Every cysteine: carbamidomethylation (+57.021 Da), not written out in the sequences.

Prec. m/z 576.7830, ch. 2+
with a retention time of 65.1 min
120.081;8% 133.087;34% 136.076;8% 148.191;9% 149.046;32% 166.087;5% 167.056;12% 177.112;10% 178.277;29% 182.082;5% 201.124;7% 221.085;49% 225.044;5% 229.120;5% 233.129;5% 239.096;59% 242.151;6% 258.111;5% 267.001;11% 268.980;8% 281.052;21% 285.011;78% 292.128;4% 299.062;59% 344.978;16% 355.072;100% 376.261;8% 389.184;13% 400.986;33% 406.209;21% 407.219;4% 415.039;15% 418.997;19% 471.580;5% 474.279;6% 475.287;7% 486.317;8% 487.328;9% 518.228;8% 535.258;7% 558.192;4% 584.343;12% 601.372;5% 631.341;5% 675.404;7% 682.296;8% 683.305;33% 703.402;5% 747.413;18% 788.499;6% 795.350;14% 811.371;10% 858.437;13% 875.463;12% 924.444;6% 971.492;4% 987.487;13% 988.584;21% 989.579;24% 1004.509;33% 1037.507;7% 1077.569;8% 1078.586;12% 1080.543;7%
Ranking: {"EVIQPYQEF": 0.99}
Elemental formula: C54H77N11O17 | Error: +1.3 ppm | Bonds covered: 7 of 8 | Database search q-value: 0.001 | From protein: Inositol hexakisphosphate and diphosphoinositol-pentakisphosphate kinase 1 (PPIP5K1, Q6PFW1) | Neutral mass: 1151.551 Da
Ion assignments: {"1004.509": "c8", "683.305": "y5", "747.413": "c6", "795.350": "z6", "858.437": "b7", "987.487": "b8", "584.343": "c5", "875.463": "c7", "811.371": "y6", "120.081": "imm F", "136.076": "imm Y", "201.124": "a2", "924.444": "y7", "229.120": "b2", "166.087": "y1"}

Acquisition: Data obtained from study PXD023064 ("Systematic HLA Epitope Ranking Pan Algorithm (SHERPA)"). Sample species: Homo sapiens. The peptides were not produced by a protease digestion step. Mass spectrometer Orbitrap Fusion Lumos, fragmentation EThcD.